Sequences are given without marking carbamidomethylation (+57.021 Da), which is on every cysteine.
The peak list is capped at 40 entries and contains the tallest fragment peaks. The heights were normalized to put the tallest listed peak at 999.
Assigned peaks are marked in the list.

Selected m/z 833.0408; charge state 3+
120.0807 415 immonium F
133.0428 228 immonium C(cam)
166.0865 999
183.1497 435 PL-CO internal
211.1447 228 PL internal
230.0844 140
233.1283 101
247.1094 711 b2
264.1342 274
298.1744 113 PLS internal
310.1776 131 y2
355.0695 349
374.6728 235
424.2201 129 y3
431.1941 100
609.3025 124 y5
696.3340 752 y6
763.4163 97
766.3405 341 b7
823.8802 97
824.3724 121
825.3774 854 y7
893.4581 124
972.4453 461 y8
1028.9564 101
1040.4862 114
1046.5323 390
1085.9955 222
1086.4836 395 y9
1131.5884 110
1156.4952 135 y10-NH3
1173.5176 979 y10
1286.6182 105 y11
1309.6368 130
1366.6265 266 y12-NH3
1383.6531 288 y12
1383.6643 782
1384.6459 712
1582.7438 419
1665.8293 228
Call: VM[Oxidation]PYSTACSTPLSNFESGQNYK
Match confidence: almost certain
Modifications: oxidation on M2; Mass error: +2.7 ppm; Share of listed intensity explained: 55%; Observed mass: 2496.101 Da; Order taken from the database: V1-M2, P3-A7, C8-T10, G18-Q19, Y21-K22

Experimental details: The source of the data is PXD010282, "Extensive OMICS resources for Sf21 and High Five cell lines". The study's record names Spodoptera frugiperda and Trichoplusia ni. Sample conditions: strain: High Five; material: cells; extract: tryptic peptides, high pH reversed-phase prefractionated; method: MaxQuant Andromeda peak list, HCD FTMS. The proteins had been digested by trypsin. Charge deconvolution was applied to those fragments whose charge was readable.